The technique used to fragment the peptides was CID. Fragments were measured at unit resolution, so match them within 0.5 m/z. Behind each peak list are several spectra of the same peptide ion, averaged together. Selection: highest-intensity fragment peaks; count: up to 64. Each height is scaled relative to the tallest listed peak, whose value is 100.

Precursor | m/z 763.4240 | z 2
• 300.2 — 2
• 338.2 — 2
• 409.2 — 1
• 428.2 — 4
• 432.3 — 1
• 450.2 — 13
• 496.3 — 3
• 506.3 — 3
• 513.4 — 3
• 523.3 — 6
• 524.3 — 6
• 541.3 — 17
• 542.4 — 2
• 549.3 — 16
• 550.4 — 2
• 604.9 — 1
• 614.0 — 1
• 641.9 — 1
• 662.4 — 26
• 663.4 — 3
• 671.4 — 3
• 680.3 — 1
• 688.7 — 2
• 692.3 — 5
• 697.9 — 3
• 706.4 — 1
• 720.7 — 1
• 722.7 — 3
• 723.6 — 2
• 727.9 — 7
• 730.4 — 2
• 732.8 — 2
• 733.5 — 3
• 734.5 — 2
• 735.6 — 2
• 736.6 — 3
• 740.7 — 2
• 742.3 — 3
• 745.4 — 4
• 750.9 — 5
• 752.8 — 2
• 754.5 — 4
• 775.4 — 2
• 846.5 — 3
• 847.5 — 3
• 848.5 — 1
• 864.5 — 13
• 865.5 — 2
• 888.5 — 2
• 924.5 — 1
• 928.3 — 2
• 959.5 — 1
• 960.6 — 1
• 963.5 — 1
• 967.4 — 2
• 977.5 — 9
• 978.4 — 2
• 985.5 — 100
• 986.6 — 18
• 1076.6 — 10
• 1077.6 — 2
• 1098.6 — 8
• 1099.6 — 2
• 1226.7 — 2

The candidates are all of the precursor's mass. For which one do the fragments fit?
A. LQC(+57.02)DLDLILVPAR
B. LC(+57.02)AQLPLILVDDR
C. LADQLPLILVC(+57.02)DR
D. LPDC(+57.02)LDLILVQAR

C, i.e. LADQLPLILVC(+57.02)DR.

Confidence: 0.99
Identified fragments:
mz,ion
450.2,y3
549.3,y4
662.4,y5
775.4,y6
985.5,y8
1098.6,y9
671.4,y11(2+)
300.2,b3
428.2,b4
541.3,b5
864.5,b8
977.5,b9
1076.6,b10
697.9,y12-H2O(2+)
523.3,b5-H2O
733.5,b7-H2O
846.5,b8-H2O
513.4,a5
754.5,parent-H2O(2+)
542.4,b5 M+1
550.4,y4 M+1
663.4,y5 M+1
865.5,b8 M+1
978.4,b9 M+1
986.6,y8 M+1
1077.6,b10 M+1
1099.6,y9 M+1